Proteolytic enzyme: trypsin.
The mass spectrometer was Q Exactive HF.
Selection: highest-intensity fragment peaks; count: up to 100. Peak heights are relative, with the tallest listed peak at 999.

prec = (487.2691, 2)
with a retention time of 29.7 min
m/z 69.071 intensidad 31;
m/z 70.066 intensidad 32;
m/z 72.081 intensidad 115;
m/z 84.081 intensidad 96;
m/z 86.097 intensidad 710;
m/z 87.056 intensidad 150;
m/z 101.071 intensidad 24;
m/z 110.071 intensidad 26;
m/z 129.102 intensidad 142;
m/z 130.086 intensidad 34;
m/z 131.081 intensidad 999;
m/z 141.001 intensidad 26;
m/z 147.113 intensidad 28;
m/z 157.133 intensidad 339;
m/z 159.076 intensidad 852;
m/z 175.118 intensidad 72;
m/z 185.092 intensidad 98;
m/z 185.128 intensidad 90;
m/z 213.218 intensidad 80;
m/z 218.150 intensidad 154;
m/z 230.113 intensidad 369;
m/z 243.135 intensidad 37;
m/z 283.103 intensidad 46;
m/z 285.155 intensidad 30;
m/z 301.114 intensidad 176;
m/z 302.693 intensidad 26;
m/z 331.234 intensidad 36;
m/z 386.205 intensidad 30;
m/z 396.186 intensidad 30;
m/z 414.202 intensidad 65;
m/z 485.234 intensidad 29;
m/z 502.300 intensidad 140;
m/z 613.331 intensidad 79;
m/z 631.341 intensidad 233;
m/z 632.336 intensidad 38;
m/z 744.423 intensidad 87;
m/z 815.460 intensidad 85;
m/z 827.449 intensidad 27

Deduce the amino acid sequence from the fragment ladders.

Charge 2+ and m/z 487.2691 put the neutral mass of the precursor at 972.524 Da.

The y-ion series, read from the C-terminus, with a start of 19.018 (water plus a proton):
y1 147.113: +128.095 = K
y2 218.150: +71.037 = A
y3 331.234: +113.084 = L/I
y5 502.300: +171.066 = possibly G + N
y6 631.341: +129.041 = E
y7 744.423: +113.082 = L/I
y8 815.460: +71.037 = A
MH+ - last y ion: 158.07 = possibly A + S, or G + T

Beginning at a proton (1.007), read the b ions from the N-terminus:
b2 159.076: +158.069 = possibly A + S, or G + T
b3 230.113: +71.037 = A

These singly charged ions give only part of the sequence: (158.069 Da)ALE(171.066 Da)LAK. L is written for L/I.

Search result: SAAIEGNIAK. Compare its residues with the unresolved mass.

158.069 = SA (calculated 158.069)
171.066 = GN (calculated 171.064)
Calculated mass 972.524 Da; observed 972.524 Da.

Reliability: 99%
Peak annotations: {"immonium K-NH3": 84.081, "immonium L/I": 86.097, "immonium N": 87.056, "y1-H2O": 129.102, "y1-NH3": 130.086, "a2": 131.081, "y1": 147.113, "int. AI-CO": 157.133, "b2": 159.076, "int. AI": 185.128, "y2": 218.150, "b3": 230.113, "int. IE": 243.135, "int. EGN-H2O": 283.103, "int. GNI": 285.155, "int. EGN": 301.114, "y3": 331.234, "y5": 502.300, "y6-H2O": 613.331, "y6": 631.341, "y7": 744.423, "y8": 815.460}